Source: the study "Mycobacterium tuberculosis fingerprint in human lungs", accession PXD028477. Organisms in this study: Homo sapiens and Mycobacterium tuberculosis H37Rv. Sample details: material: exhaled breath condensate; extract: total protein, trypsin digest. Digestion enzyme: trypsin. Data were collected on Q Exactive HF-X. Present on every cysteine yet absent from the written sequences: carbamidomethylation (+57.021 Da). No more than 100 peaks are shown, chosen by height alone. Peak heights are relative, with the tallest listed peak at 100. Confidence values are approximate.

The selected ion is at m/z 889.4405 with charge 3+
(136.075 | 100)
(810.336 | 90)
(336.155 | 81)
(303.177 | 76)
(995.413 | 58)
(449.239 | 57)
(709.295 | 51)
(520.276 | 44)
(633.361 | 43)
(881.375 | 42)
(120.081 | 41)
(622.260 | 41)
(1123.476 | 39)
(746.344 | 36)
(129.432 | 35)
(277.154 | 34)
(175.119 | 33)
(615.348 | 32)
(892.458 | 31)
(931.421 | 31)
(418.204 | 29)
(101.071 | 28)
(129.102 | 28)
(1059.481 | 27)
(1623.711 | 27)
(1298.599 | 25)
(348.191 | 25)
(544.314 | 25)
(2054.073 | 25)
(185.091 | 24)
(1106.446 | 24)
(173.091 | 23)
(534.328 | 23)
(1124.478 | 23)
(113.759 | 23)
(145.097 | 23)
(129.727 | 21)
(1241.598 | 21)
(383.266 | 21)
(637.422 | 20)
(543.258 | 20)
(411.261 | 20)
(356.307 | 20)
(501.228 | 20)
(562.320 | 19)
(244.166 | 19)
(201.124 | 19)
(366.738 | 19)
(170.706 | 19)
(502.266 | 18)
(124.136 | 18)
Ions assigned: 101.071 [immonium Q]; 136.075 [immonium Y]; 145.097 [a(2)]; 173.091 [b(2)]; 175.119 [y(1)]; 185.091 [int. PS]; 201.124 [int. SI]; 277.154 [int. YL]; 303.177 [y(2)]; 336.155 [b(3)]; 348.191 [int. AYL]; 411.261 [int. PSII]; 418.204 [y(3)]; 449.239 [b(4)]; 534.328 [a(5)]; 544.314 [b(5)-H2O]; 562.320 [b(5)]; 615.348 [b(6)-H2O]; 622.260 [y(5)]; 633.361 [b(6)]; 709.295 [y(6)]; 746.344 [y(7)-CH4SO]; 810.336 [y(7)]; 881.375 [y(8)]; 931.421 [y(9)-CH4SO]; 995.413 [y(9)]; 1059.481 [y(10)-CH4SO]; 1106.446 [y(10)-NH3]; 1123.476 [y(10)]; 1124.478 [y(10) M+1]; 1623.711 [y(15)]
Hits:
1) TAYLLAPSIISGDQIQNATSGM(+15.99)DQR (confidence 99%)
PTMs: oxidation on M22 | Chemical formula: C112H184N32O41S | Calculated mass: 2665.3017 Da | Mass error: -0.8 ppm | Explained intensity: 71% | Bond coverage: 15 of 24 | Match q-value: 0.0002 | Organism: Mycobacterium tuberculosis | Measured neutral mass: 2665.300 Da | Order taken from the database: T1-A2, P7-I10, S11-I15, G21-M22